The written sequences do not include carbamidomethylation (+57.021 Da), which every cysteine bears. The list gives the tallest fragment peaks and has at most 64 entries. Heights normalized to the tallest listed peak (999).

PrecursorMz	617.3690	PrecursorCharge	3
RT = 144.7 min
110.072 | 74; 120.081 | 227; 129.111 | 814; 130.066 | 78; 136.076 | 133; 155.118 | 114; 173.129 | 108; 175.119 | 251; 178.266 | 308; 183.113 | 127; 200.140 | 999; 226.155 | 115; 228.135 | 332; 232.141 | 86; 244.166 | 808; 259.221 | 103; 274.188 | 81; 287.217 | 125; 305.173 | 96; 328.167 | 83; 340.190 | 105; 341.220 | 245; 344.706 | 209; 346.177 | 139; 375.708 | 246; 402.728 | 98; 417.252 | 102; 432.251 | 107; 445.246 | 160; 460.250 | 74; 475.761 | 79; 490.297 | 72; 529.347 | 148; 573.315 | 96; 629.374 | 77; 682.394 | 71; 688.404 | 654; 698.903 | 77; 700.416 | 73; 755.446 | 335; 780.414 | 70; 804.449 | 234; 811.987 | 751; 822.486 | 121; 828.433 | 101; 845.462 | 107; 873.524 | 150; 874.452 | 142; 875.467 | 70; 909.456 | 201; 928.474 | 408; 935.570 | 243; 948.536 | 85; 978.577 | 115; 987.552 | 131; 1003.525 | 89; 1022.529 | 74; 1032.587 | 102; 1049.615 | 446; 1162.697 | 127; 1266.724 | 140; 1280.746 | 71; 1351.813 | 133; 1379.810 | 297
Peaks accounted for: y_2 +PK at 244.166 | y_6 at 688.404 | y_6++ at 344.706 | y_13++ at 698.903 | y_14++ +I at 755.446 | y_15++ +L at 811.987 | b_2 +NL at 228.135 | b_3 +L at 341.220 | b_9 at 978.577 | b_10 +A at 1049.615 | b_11 +L at 1162.697 | y_2-H2O at 226.155 | b_10-NH3 at 1032.587 | a_2 at 200.140 | PTF-H2O internal at 328.167 | PTF internal at 346.177 | PTFV internal at 445.246 | F immonium at 120.081
Suggested sequence: NLLIRPEAAALPTFVPK (99%)
Error: +1.4 ppm
Explained intensity: 47%
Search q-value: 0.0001
Protein: Phosphoenolpyruvate carboxykinase (ATP) (pckA, Q2KE66)
Protein's organism: Rhizobium etli
Residues whose order the peaks leave open: N1-L2, R5-A9, P12-V15, P16-K17

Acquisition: Species sampled: Rhizobium etli CFN 42. The enzyme used for digestion was trypsin. Instrument: LTQ, HCD.